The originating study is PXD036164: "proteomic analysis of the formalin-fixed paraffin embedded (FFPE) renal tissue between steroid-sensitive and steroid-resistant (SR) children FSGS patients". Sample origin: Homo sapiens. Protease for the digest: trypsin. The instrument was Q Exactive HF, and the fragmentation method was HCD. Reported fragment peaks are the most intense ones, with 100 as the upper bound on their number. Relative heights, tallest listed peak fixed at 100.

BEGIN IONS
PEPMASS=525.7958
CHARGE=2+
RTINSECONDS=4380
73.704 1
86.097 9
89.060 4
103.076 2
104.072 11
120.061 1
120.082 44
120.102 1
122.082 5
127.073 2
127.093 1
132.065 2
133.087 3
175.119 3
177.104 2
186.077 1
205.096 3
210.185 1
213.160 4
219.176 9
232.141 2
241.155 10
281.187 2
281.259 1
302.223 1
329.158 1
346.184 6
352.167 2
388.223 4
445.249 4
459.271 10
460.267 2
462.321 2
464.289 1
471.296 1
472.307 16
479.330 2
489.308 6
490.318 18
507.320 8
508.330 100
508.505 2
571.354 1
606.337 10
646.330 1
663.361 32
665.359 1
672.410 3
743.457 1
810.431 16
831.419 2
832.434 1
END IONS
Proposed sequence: [Formyl]-LVFGFLNGR, 90%
Modifications: formylation on the N-terminus | Formula: C50H75N13O12 | Precursor error: +10.7 ppm | Share of listed intensity explained: 43% | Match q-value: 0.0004 | Source protein: Purine nucleoside phosphorylase (PNP, P00491) | Order not shown by the fragments: L1-V2
Fragment annotation:
imm L/I: 86.097
imm F: 120.082
y1: 175.119
int(FG-CO): 177.104
int(FG): 205.096
a2: 213.160
y2: 232.141
b2: 241.155
y3-NH3: 329.158
y3: 346.184
int(FGF): 352.167
b3: 388.223
b4: 445.249
y4: 459.271
y5: 606.337
y6-NH3: 646.330
y6: 663.361
y7: 810.431